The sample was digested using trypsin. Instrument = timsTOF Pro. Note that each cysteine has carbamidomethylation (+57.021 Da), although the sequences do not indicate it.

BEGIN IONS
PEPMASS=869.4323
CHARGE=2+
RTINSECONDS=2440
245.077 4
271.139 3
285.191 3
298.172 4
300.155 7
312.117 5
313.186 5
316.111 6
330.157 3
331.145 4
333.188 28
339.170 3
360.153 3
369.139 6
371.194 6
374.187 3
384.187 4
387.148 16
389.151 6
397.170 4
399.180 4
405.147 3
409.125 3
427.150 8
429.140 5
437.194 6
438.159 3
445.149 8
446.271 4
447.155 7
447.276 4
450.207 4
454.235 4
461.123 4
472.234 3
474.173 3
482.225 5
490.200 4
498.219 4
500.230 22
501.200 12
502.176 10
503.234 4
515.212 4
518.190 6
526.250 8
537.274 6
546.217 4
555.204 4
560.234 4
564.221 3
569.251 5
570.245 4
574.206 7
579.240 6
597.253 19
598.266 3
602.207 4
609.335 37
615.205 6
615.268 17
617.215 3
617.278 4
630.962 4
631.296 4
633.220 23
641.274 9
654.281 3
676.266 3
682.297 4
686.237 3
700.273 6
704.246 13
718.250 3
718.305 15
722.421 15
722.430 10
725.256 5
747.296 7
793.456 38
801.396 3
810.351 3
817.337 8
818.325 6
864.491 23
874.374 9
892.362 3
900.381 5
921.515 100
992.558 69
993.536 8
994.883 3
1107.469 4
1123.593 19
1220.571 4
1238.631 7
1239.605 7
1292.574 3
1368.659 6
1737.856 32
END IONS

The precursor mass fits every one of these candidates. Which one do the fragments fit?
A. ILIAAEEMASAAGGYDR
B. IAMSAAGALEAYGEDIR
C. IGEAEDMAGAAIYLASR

IGEAEDMAGAAIYLASR, choice C. Looking at matched b and y ions, we get 0 for A, 0 for B and 17 for C.

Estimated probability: 99%
Assignments: internal-ED at 245.077, internal-AGAA at 271.139, b3 at 300.155, internal-GAAI at 313.186, internal-MAGA at 331.145, y3 at 333.188, b4 at 371.194, internal-GEAE at 387.148, y4 at 446.271, internal-AEDM at 447.155, b5-H2O at 482.225, b5 at 500.230, b6-H2O at 597.253, y5 at 609.335, b6 at 615.268, y6 at 722.421, y7 at 793.456, b8 at 817.337, y8 at 864.491, b9 at 874.374, y9 at 921.515, y10 at 992.558, y11 at 1123.593, y12 at 1238.631, b13 at 1292.574, precursor at 1737.856